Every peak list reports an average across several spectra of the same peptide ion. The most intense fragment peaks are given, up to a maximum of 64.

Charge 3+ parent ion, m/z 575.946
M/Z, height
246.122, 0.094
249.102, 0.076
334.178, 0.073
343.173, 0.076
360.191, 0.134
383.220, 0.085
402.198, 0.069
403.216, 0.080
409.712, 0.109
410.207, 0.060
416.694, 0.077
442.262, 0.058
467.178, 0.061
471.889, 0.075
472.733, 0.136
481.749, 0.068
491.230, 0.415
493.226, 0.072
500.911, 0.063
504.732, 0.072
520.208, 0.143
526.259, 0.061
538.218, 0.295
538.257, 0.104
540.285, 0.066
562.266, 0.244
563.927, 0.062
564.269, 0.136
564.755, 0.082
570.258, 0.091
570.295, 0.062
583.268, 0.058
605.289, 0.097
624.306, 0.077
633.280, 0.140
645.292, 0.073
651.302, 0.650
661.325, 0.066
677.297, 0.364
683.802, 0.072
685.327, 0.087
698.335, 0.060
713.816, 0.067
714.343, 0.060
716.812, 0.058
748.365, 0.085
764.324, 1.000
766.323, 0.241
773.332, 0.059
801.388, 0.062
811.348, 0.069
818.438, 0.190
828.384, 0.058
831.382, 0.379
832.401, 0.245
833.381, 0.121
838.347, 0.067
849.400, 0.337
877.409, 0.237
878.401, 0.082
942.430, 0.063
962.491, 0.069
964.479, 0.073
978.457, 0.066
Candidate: EHAEALPTISDAMGGAR (confident)
Modified residues: none | Bonds covered: 10 of 16 | Residues the ladder does not order: E1-E4, G14-R17
Annotated peaks:
- 764.32: y8
- 651.30: b6
- 491.23: y5
- 831.38: b8-H2O
- 677.30: y7
- 849.40: b8
- 538.22: b5
- 562.27: y6
- 877.41: y9
- 520.21: b5-H2O
- 633.28: b6-H2O
- 472.73: b9-H2O^2
- 360.19: y4
- 538.26: y11^2
- 246.12: y5^2
- 570.26: precursor-NH3^3
- 748.37: b7
- 383.22: int ALPT
- 878.40: y9 iso1
- 249.10: b2-H2O
- 343.17: y4-NH3
- 683.80: b13^2
- 962.49: b9
- 481.75: b9^2
- 978.46: y10
- 467.18: b4

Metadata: Sampled organism(s): Zea mays. The data were collected using CID fragmentation.